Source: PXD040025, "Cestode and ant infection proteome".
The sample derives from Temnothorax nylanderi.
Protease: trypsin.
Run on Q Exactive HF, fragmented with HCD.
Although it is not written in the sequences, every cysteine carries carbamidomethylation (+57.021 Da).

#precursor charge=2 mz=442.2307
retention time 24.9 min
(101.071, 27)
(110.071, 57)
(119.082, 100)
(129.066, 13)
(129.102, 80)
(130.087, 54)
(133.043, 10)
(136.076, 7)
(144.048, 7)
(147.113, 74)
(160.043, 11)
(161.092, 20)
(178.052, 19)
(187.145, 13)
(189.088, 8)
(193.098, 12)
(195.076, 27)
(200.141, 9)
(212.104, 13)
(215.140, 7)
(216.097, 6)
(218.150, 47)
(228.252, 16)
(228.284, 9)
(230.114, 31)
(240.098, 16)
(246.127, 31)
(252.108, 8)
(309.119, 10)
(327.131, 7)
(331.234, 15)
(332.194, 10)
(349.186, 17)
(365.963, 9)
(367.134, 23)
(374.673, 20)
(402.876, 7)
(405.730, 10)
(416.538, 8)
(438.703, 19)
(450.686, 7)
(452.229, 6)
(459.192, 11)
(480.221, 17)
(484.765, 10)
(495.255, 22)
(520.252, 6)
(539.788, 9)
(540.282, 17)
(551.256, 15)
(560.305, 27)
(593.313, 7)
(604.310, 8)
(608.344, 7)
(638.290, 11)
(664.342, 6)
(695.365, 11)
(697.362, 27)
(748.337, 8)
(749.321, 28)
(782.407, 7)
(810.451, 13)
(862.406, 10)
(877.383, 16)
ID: TSSIYGGAK (prob. 0.99)
Mods: none
Explained intensity: 30%
Observed mass: 882.447 Da
Residues the ladder does not order: none
Peak annotations: y1-18 = 129.102, y1 = 147.113, y1-17 = 130.087, y2 = 218.150, y5 = 495.255, a2 = 161.092, y7 = 695.365, y4 = 332.194, y2-18 = 200.141, b2 = 189.088, y8 = 782.407, immonium Y = 136.076, y6 = 608.344